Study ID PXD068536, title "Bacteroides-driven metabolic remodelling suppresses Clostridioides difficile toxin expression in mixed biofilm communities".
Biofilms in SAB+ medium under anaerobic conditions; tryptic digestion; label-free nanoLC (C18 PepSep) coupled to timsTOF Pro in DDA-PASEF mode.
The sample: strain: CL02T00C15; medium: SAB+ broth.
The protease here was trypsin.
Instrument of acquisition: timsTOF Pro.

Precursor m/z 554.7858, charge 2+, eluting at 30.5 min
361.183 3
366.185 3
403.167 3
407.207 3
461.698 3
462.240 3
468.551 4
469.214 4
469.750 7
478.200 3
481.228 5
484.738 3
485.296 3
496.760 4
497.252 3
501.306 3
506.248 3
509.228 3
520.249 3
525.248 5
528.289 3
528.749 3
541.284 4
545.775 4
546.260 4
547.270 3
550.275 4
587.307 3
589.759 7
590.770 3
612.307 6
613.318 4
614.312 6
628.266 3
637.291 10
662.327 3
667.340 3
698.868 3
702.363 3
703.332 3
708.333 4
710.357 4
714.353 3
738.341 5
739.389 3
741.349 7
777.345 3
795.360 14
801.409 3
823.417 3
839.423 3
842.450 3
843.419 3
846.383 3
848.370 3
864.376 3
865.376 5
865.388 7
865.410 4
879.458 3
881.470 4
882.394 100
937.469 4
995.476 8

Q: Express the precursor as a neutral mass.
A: Computed: 1107.557 Da. Method: (m/z − 1.00728) × 2.

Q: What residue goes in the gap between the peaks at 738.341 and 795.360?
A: It works out to 57.019, which fits glycine (G) (residue mass 57.021).

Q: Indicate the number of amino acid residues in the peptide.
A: It contains 10 residues.

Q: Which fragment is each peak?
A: 361.183 y3 +GER; 637.291 y5 +FE; 738.341 y6 +T; 795.360 y7 +G; 882.394 y8 +S; 995.476 y9 +I; 777.345 y7-H2O; 864.376 y8-H2O; 545.775 prec-H2O^2+

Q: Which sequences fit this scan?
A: {"IISGTFEGER": "99%"}

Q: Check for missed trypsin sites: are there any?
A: No missed sites.

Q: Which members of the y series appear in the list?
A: y3, y5, y6, y7, y8 and y9.